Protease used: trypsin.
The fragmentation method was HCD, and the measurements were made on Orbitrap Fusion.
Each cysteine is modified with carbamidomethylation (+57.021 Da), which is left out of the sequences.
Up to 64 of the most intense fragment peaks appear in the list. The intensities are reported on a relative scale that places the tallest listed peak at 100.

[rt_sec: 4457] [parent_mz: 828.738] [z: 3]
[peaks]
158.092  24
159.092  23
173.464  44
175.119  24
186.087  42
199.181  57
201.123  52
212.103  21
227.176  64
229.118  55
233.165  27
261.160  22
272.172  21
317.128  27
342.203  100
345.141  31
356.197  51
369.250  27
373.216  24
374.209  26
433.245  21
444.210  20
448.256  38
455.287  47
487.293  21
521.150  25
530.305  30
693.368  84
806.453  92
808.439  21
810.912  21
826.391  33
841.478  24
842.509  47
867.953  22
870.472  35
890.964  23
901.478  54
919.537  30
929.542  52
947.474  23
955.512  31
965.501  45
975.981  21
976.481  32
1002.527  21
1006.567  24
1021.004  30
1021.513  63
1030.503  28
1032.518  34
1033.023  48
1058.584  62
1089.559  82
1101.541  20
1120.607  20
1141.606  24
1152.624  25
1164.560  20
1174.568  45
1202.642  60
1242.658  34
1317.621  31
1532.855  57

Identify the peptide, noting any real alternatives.
* GTADVFCINTYTSVFAQHVTPR	confident, 99%

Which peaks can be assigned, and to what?
- 175.119: y1 +R
- 272.172: y2 +P
- 373.216: y3 +T
- 808.439: y7
- 955.512: y8 +F
- 1141.606: y10 +SV
- 1242.658: y11 +T
- 810.912: y14++ +NTY
- 947.474: y16++ +CI
- 1021.004: y17++ +F
- 345.141: b4
- 444.210: b5 +V
- 158.092: y1-NH3
- 356.197: y3-NH3
- 212.103: b3-H2O
- 1021.513: y17++ isotope